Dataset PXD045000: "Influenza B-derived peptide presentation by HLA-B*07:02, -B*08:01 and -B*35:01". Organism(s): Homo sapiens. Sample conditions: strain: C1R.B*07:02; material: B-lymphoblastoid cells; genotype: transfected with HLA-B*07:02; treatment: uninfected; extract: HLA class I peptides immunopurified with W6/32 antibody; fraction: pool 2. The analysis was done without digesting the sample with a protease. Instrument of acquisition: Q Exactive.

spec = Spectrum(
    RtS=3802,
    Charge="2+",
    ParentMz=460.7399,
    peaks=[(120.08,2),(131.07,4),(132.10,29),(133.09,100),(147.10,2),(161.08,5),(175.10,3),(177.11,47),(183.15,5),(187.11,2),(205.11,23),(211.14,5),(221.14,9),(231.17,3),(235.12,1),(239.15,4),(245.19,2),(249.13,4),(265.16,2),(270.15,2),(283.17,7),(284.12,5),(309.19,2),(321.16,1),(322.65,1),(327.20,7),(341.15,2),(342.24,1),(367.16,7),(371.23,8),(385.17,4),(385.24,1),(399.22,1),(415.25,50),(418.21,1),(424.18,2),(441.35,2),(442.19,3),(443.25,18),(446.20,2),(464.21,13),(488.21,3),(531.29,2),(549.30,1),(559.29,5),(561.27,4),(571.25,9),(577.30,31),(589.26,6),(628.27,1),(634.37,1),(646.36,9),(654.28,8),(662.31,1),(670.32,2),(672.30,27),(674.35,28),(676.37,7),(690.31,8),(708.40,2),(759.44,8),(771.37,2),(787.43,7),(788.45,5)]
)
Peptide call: TPADGFTVL (prob. 0.99)
PTMs: none; Calculated monoisotopic mass: 919.4651 Da; Matched intensity: 19%; Backbone bonds with an ion: 6 of 8; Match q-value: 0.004; Protein: Core histone macro-H2A.1 (MACROH2A1, O75367); Residues: 178-186; Measured neutral mass: 919.465 Da; Residues the ladder does not order: T1-A3
Peak labels: y1 = 132.10, y2 = 231.17, b3 = 270.15, b4 = 385.17, b5 = 442.19, b6 = 589.26, b7 = 690.31, b4-H2O = 367.16, b5-H2O = 424.18, b6-H2O = 571.25, b7-H2O = 672.30, b8-H2O = 771.37, a6 = 561.27, a7 = 662.31, imm(F) = 120.08